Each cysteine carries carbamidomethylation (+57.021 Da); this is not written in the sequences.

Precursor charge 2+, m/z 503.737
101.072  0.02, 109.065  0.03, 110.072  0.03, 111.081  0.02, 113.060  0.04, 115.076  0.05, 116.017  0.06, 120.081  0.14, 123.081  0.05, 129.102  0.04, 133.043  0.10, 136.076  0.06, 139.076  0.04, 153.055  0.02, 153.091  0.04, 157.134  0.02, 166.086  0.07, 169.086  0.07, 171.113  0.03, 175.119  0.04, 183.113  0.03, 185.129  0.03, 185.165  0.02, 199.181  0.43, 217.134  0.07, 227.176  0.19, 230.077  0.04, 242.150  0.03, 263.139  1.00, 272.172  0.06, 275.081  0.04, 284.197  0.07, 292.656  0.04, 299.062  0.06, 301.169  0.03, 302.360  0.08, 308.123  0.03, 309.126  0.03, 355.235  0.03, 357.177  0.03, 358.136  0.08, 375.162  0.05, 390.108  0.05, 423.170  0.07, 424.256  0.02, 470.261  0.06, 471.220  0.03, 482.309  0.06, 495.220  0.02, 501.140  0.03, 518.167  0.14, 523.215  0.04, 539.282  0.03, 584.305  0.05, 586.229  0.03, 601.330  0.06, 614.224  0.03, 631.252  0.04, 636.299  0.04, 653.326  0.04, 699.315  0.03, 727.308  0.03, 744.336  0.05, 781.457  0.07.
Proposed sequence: ILGADNCPF, 0.99
PTMs: only the fixed ones; Matched intensity: 59%; Bonds covered: 7 of 8; Neutral mass: 1005.459 Da; Peptide ends: one end was not made by the enzyme; Order taken from the database: none
Annotation: 120.081 [F immonium] | 133.043 [C(cam) immonium] | 166.086 [y1] | 171.113 [int. LG] | 199.181 [a2] | 227.176 [b2] | 230.077 [int. DN] | 242.150 [int. LGA] | 263.139 [y2] | 275.081 [int. NC] | 284.197 [b3] | 355.235 [b4] | 357.177 [int. LGAD] | 358.136 [int. GADN] | 390.108 [int. DNC] | 423.170 [y3] | 470.261 [b5] | 495.220 [parent-NH3²⁺] | 584.305 [b6] | 727.308 [b7-NH3] | 744.336 [b7]

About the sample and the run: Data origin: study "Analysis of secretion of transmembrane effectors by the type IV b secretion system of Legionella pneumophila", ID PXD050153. Material from Legionella pneumophila was analysed. The peptides come from proteins digested with trypsin. Mass spectrometer: Q Exactive. Fragmentation method: HCD.